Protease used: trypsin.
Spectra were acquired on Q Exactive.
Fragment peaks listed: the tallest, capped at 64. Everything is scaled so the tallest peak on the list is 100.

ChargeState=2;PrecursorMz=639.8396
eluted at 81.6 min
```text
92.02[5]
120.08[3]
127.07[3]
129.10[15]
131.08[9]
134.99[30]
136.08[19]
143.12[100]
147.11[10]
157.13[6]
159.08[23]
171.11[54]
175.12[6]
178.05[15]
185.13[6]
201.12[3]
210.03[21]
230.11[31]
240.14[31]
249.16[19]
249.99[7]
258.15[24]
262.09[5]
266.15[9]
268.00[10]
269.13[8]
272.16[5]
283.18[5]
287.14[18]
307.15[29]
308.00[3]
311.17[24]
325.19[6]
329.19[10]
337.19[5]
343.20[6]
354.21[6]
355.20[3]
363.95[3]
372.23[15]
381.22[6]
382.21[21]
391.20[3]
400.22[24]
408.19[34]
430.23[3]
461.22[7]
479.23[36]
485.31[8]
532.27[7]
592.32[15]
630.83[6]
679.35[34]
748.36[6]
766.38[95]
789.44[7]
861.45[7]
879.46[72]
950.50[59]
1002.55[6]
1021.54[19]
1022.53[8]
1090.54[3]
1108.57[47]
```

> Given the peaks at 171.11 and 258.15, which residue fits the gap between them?
Taking the difference yields 87.04, in agreement with serine (S), residue mass 87.03.

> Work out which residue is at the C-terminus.
Lysine (K)

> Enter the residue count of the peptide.
It has 13 residues.

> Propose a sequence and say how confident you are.
GISAALSSIATC(cam)K, probability 99%

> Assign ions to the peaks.
* 143.12 = a2
* 766.38 = y7
* 879.46 = y8
* 950.50 = y9
* 171.11 = b2
* 1108.57 = y11
* 479.23 = y4
* 679.35 = y6
* 408.19 = y3
* 240.14 = b3-H2O
* 230.11 = SAA internal
* 307.15 = y2
* 311.17 = b4-H2O
* 258.15 = b3
* 400.22 = b5
* 159.08 = SA internal
* 382.21 = b5-H2O
* 1021.54 = y10
* 592.32 = y5
* 129.10 = y1-H2O
* 372.23 = a5
* 329.19 = b4
* 147.11 = y1
* 131.08 = SA-CO internal
* 861.45 = y8-H2O
* 461.22 = y4-H2O
* 343.20 = ISAA internal
* 185.13 = AL internal
* 630.83 = precursor-H2O^2+
* 157.13 = AL-CO internal
* 272.16 = ISA internal
* 262.09 = TC(cam) internal
* 201.12 = IS internal